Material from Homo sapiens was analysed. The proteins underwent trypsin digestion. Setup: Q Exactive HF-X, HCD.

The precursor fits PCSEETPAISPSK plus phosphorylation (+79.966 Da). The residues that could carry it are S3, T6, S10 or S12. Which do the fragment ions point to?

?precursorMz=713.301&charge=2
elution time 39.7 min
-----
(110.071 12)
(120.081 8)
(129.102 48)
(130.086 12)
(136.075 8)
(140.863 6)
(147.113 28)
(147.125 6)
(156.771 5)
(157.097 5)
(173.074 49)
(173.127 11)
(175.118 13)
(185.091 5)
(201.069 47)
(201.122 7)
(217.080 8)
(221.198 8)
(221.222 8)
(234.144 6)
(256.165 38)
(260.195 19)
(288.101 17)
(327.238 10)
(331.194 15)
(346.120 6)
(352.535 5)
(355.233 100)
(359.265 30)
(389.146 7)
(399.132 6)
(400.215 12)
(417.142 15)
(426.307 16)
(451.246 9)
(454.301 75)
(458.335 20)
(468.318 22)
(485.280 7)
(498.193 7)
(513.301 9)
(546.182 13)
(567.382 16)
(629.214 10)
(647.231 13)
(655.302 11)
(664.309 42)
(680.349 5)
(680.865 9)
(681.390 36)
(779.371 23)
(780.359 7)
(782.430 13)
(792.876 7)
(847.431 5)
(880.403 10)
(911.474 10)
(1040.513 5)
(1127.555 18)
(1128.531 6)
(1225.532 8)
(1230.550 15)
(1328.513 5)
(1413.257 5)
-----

The modification is assigned to S10: PCSEETPAIS[Phospho]PSK. Fits S10, not S12: y2+ at 234.144 and y3+ at 331.194. ion(s): y4+ at 498.193, b6+ at 647.231 and y7+ at 779.371 | fits: S10 | does not fit: T6. Putting the modification on S10 matches b3+ at 288.101, b4+ at 417.142 and y7+ at 779.371; putting it on S3 does not.

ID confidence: 0.99
Labelled peaks: y1+ at 147.113, y2+ at 234.144, y3+ at 331.194, y4+ at 498.193, y7+ at 779.371, y8+ at 880.403, y11+ at 1225.532, b2+ at 201.069, b3+ at 288.101, b4+ at 417.142, b5+ at 546.182, b6+ at 647.231, y1-H2O+ at 129.102, y1-NH3+ at 130.086, y4-H3PO4+ at 400.215, y5-H3PO4+ at 513.301, y7-H3PO4+ at 681.390, y8-H3PO4+ at 782.430, y9-H3PO4+ at 911.474, y10-H3PO4+ at 1040.513, y11-H3PO4+ at 1127.555, y12-H3PO4+ at 1230.550, b4-H2O+ at 399.132, b6-H2O+ at 629.214, a2+ at 173.074, a4+ at 389.146, prec-H3PO4++ at 664.309, int. PS-CO at 157.097, int. PS at 185.091, int. SE at 217.080, int. SEE at 346.120